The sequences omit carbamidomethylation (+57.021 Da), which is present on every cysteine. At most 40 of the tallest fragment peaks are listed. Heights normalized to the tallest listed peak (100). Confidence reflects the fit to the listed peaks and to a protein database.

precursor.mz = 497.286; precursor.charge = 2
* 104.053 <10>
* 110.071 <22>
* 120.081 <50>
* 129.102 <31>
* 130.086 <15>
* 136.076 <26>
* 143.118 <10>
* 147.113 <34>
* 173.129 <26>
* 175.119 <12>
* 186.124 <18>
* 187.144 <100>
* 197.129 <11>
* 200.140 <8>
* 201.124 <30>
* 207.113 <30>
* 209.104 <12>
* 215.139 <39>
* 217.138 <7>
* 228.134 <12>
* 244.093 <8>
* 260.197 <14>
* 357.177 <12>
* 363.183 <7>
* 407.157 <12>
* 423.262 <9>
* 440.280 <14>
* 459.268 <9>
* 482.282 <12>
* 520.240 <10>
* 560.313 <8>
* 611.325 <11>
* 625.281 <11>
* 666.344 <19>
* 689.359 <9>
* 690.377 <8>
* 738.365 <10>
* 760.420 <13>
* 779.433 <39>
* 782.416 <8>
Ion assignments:
187.144 a2
779.433 y6
215.139 b2
147.113 y1
129.102 y1-H2O
136.076 immonium Y
666.344 y5
130.086 y1-NH3
260.197 y2
357.177 int INE
228.134 int IN
407.157 int NEY
197.129 b2-H2O
520.240 int INEY
423.262 y3
200.140 int IN-CO
244.093 int NE
Call: TLINEYIK
Reliability: near certain
Chemical formula: C46H76N10O14
Explained intensity: 53%
Precursor neutral mass: 992.557 Da
Order not shown by the fragments: T1-L2, N4-E5

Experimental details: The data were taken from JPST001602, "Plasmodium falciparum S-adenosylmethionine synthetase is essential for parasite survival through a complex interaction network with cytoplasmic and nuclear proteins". Sample details: organism: Plasmodium falciparum; strain: NF54; extract: streptavidin pull-down of biotinylated proteins; method: nanoLC-MS/MS Orbitrap Exploris 480 DDA positive mode. The proteins were cleaved with trypsin. Fragmentation was carried out by HCD.